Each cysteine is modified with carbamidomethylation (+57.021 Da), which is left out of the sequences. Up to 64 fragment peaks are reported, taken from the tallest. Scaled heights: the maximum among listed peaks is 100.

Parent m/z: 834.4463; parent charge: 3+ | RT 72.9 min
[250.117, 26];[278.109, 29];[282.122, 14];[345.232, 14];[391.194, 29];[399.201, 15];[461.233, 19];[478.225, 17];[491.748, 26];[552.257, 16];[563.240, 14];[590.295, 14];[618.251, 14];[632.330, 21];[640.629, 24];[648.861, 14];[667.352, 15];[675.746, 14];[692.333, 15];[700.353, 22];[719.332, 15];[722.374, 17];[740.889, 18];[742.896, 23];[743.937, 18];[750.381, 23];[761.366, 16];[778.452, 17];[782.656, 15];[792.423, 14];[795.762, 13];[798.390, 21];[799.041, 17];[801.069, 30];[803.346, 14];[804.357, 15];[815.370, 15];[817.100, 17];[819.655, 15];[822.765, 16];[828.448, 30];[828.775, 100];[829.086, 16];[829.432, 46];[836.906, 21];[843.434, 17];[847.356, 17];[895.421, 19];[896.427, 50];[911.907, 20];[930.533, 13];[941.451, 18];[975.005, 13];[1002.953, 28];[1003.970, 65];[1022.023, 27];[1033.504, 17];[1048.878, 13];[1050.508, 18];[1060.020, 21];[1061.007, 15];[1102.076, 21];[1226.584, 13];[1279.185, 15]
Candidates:
  QGIASVHLAAQEGHVDMVSLLLGR - possible, 60%
Neutral mass: 2500.317 Da
Peaks accounted for: 828.775 prec-NH3³⁺ | 828.448 prec-H2O³⁺ | 700.353 b14²⁺ | 1102.076 y21²⁺ | 798.390 b16-H2O²⁺ | 740.889 b15-H2O²⁺ | 648.861 y12²⁺ | 930.533 b10-H2O

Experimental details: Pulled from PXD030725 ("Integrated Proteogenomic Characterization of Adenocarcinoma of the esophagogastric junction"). In terms of species, the sample is from Homo sapiens. Sample details: material: esophagogastric junction tissue. Proteolysis was carried out with trypsin. Spectrometer: autoflex.